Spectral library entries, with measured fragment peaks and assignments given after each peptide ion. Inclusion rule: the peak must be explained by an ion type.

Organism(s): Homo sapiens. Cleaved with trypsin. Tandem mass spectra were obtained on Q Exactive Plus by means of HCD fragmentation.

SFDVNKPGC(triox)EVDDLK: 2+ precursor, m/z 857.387
102.056 | 5.7 immonium E
120.081 | 7.2 immonium F
129.102 | 64.3 y1-H2O
130.086 | 25.2 y1-NH3
147.113 | 48.3 y1
187.108 | 19.2 internal DV-CO
201.124 | 10.7 internal EV-CO
207.113 | 40.8 a2
215.102 | 11.2 internal DV
229.119 | 7.7 internal EV
235.107 | 22.1 b2
243.145 | 42.3 internal NK
260.196 | 60.1 y2
329.146 | 9.3 internal DVN
350.134 | 100.0 b3
375.223 | 42.5 y3
421.206 | 15.7 a4
435.117 | 36.8 internal PGC(triox)E
449.201 | 11.3 b4
472.242 | 7.0 y4-H2O
490.250 | 97.6 y4
534.186 | 8.7 internal PGC(triox)EV
545.238 | 5.4 b5-H2O
546.221 | 8.0 b5-NH3
563.247 | 12.8 b5
589.321 | 65.4 y5
649.217 | 7.1 internal PGC(triox)EVD
674.321 | 9.5 b6-NH3
691.341 | 6.2 b6
718.362 | 24.7 y6
869.357 | 5.6 y7
1023.428 | 55.7 y9
1151.521 | 9.3 y10
1265.569 | 10.0 y11
Match probability: 0.90